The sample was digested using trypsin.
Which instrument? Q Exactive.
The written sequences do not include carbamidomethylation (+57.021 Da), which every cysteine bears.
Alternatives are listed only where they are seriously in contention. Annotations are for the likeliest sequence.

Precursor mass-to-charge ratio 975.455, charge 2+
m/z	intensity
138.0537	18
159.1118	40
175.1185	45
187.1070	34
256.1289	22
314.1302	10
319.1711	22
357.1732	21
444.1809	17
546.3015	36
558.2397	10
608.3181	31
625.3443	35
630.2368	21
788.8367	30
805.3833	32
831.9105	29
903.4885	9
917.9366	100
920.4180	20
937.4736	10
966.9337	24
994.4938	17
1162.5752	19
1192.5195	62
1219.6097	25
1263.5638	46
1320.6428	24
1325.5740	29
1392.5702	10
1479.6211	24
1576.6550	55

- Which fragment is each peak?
    175.1185 y1
  256.1289 internal TGP
  444.1809 b4
  608.3181 y7-NH3
  625.3443 y7
  630.2368 b6
  788.8367 b18++
  831.9105 y19++
  917.9366 y21++
  937.4736 y11
  966.9337 precursor-NH3++
  994.4938 y12
  1162.5752 y14
  1219.6097 y15
  1320.6428 y16
  1325.5740 b15
  1479.6211 b17
  1576.6550 b18

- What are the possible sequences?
  N[+0.9840]GDRGETGPAGPSGAPGPAGAR
Confidence: secure
Runners-up: none